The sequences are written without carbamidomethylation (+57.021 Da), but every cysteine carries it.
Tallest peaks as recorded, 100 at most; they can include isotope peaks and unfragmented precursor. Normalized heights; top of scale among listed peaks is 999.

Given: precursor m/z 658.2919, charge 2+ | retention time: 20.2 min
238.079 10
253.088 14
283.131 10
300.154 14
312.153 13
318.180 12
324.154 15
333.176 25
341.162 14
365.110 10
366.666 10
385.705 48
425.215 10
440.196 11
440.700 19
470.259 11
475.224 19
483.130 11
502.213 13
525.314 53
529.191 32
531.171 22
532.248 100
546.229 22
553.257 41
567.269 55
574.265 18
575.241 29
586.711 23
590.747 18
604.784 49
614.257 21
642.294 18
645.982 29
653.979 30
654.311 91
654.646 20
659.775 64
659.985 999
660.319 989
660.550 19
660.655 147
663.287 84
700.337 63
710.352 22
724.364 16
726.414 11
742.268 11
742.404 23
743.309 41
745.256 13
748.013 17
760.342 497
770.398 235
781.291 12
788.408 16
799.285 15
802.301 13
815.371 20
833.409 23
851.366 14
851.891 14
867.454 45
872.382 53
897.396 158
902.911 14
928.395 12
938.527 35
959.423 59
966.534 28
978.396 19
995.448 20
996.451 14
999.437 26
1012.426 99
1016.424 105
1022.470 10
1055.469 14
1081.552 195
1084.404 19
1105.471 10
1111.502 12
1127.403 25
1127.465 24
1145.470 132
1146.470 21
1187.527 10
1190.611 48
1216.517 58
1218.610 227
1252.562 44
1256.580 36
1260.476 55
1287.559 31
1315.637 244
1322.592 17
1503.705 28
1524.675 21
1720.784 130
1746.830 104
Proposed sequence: VAEGSGDFGYN(deam)AK, probability 85%; or another sequence or form, probability 15%
Formula: C57H82N14O22; Precursor error: -2.7 ppm; Intensity explained: 9%; Bond coverage: 9 of 12; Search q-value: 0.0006; From protein: Chaperonin GroEL (groEL, A5FIV1); Taxon: Flavobacterium johnsoniae; Precursor neutral mass: 1314.569 Da; Residues whose order the peaks leave open: G9-Y10, N11-K13
Fragment ions: 333.176: y3, 553.257: y5, 700.337: y6, 815.371: y7, 872.382: y8, 959.423: y9, 1016.424: y10, 1145.470: y11, 1216.517: y12, 300.154: b3, 1127.465: y11-H2O, 1146.470: y11 isotope

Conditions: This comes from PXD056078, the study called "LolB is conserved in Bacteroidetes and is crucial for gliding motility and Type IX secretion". Organism of origin: Flavobacterium johnsoniae. Proteolysis: trypsin. The experiment used timsTOF Pro as its mass spectrometer.